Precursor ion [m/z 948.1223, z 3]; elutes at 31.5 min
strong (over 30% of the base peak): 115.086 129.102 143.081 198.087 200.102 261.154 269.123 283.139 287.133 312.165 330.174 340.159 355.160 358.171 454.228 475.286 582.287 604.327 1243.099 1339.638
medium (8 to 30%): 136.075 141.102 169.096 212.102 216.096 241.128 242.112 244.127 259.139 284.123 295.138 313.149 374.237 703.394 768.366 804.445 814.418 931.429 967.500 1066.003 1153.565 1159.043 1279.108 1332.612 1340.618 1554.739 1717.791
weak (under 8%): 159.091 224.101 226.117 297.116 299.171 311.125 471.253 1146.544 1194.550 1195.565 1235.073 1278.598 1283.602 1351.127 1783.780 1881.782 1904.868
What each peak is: 115.086 a2, 129.102 y1-H2O, 136.075 imm. Y, 141.102 int. AP-CO, 143.081 b2, 159.091 imm. W, 169.096 int. AP, 198.087 int. AGS-H2O, 200.102 b3, 216.096 int. AGS, 244.127 y2-NH3, 259.139 a4, 261.154 y2, 269.123 b4-H2O, 284.123 int. PAD, 287.133 b4, 299.171 int. AVQ, 313.149 int. GSAP, 330.174 a5, 340.159 b5-H2O, 355.160 int. APAD, 358.171 b5, 374.237 y3, 454.228 int. PADAV, 475.286 y4, 582.287 int. PADAVQ, 604.327 y5, 703.394 y6, 804.445 y7, 967.500 y8, 1066.003 y18^2, 1153.565 y10, 1159.043 y20^2, 1194.550 y21^2, 1235.073 b24^2, 1243.099 y22^2, 1278.598 y23^2, 1279.108 y23^2 iso1, 1339.638 y12, 1554.739 y14, 1717.791 y15
Ranking:
1. AAGSAPADAVQWYSKGEGEYTVETINK [very high]
Modifications: none | Elemental formula: C125H188N32O44 | Error: -0.2 ppm | Explained intensity: 80% | Cleavages seen: 18 of 26 | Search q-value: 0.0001 | From protein: Chaperone protein HtpG (htpG, P22359) | Residues: 148-174 | Measured neutral mass: 2841.345 Da

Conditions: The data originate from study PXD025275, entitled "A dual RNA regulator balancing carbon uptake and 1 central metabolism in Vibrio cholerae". The biological material was derived from Vibrio cholerae O1 biovar El Tor str. N16961. Sample details: material: cell lysate immunoprecipitate; genotype: wild type with SPA-tagged vcdP over-expression plasmid; treatment: anti-FLAG pull-down; medium: LB; time: mid-log phase. Cleaved with trypsin. Fragmentation by HCD; spectra measured on Q Exactive Plus.